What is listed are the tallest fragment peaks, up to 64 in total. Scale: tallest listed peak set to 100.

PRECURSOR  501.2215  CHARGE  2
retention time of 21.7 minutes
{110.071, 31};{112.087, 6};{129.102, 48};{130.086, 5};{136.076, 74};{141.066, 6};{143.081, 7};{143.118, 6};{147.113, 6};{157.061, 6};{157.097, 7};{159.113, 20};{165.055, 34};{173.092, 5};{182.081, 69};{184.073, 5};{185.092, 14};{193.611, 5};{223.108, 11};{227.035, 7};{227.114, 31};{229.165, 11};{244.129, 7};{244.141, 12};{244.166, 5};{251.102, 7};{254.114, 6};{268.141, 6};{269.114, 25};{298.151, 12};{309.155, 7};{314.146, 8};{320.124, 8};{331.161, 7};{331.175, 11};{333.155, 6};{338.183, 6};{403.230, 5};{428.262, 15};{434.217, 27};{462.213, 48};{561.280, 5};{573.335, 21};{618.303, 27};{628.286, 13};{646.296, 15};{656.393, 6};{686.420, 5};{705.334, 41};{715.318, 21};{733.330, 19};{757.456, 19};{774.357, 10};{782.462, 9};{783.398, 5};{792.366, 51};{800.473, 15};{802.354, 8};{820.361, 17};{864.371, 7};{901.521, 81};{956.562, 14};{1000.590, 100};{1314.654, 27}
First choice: SRSMPSSSY, 99%
Molecular formula: C40H64N12O16S
Mass error: +0.1 ppm
Backbone bonds with an ion: 6 of 8
Organism: Homo sapiens
Explained peaks:
ion	m/z
y1	182.081
y2	269.114
b2	244.141
b3	331.175
b4	462.213
b6	646.296
b7	733.330
b8	820.361
y2-H2O	251.102
b2-NH3	227.114
b3-NH3	314.146
b6-H2O	628.286
b7-H2O	715.318
b8-H2O	802.354
a4	434.217
a6	618.303
a7	705.334
a8	792.366
Imm-R-NH3	112.087
Imm-Y	136.076
Likely interfering peptide: SRAIPTRTV, 2+, precursor 500.80. Ions: b4 428.262, y5 573.335, y6 686.420, y7 757.456, b7 782.462

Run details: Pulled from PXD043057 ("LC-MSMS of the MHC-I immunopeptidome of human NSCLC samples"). In terms of species, the sample is from Homo sapiens. Sample details: material: lung tumor tissue; clinical group: non-small cell lung carcinoma; extract: MHC class I immunoprecipitation (W6/32), eluted peptides. Note that the peptides were measured with no protease digestion. Instrument: orbitrap.